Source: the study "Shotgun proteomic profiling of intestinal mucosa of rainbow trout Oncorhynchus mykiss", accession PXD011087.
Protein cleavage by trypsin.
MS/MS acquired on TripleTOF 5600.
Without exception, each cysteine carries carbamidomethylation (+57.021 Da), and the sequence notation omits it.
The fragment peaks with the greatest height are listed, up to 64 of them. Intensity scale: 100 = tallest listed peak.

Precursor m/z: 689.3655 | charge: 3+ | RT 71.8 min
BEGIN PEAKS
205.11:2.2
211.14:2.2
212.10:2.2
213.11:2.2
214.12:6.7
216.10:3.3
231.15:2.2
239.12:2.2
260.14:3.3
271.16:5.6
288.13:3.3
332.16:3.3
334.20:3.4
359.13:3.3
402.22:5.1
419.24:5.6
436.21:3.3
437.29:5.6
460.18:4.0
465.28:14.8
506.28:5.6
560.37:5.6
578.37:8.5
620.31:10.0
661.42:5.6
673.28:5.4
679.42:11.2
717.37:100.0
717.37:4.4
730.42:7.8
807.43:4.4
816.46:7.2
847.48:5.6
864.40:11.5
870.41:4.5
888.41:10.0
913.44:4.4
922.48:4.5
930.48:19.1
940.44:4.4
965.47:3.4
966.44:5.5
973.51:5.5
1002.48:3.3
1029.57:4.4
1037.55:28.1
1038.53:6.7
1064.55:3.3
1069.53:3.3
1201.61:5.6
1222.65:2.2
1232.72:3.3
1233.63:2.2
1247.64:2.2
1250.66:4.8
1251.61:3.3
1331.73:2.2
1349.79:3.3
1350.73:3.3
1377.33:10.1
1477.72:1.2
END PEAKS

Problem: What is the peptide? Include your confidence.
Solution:
* HTIIITWGDVNVPNSPFR | almost certain, 99%

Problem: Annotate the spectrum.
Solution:
212.10,internal-PN
239.12,b2+
419.24,y3+
437.29,a4+
460.18,internal-TWGD
465.28,b4+
506.28,y4+
578.37,b5+
620.31,y5+
661.42,b6-H2O+
679.42,b6+
717.37,y6+
847.48,b7-H2O+
913.44,y8-NH3+
930.48,y8+
1037.55,b9+
1201.61,y11+
1233.63,b11-NH3+
1250.66,b11+
1331.73,b12-H2O+